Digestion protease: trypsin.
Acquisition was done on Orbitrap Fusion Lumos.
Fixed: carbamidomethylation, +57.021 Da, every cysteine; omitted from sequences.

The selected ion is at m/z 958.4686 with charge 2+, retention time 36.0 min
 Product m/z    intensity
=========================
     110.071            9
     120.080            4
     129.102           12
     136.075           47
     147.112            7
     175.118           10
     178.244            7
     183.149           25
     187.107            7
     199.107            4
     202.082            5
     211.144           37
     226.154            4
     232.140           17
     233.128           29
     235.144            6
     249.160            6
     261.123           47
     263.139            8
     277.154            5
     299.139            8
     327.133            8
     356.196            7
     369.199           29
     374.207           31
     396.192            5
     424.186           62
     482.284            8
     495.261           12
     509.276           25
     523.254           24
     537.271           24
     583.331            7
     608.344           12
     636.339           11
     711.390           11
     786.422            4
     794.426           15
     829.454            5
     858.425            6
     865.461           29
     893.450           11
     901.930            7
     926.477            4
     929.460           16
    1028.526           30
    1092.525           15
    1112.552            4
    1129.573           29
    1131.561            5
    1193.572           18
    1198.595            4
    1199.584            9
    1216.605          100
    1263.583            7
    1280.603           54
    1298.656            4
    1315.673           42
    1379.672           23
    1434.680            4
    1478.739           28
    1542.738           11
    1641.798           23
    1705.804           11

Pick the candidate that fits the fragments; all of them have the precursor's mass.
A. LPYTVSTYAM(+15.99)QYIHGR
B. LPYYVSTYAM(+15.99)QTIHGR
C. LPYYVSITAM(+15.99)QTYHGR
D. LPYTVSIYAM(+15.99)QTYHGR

B: LPYYVSTYAM(+15.99)QTIHGR.

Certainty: 0.99
Fragment assignments:
m/z 110.07: immonium H
m/z 136.08: immonium Y
m/z 175.12: y1
m/z 183.15: a2
m/z 187.11: internal VS
m/z 211.14: b2
m/z 232.14: y2
m/z 233.13: internal PY-CO
m/z 235.14: internal YV-CO
m/z 261.12: internal PY
m/z 263.14: internal YV
m/z 299.14: internal YY-CO
m/z 327.13: internal YY
m/z 356.20: b3-H2O
m/z 369.20: y3
m/z 374.21: b3
m/z 424.19: internal PYY
m/z 482.28: y4
m/z 509.28: a4
m/z 523.25: internal PYYV
m/z 537.27: b4
m/z 583.33: y5
m/z 608.34: a5
m/z 636.34: b5
m/z 711.39: y6
m/z 794.43: y7-CH4SO
m/z 858.43: y7
m/z 865.46: y8-CH4SO
m/z 901.93: y15++
m/z 926.48: precursor-CH4SO++
m/z 929.46: y8
m/z 1028.53: y9-CH4SO
m/z 1092.53: y9
m/z 1129.57: y10-CH4SO
m/z 1193.57: y10
m/z 1216.61: y11-CH4SO
m/z 1263.58: y11-NH3
m/z 1280.60: y11
m/z 1315.67: y12-CH4SO
m/z 1379.67: y12
m/z 1478.74: y13-CH4SO
m/z 1542.74: y13
m/z 1641.80: y14-CH4SO
m/z 1705.80: y14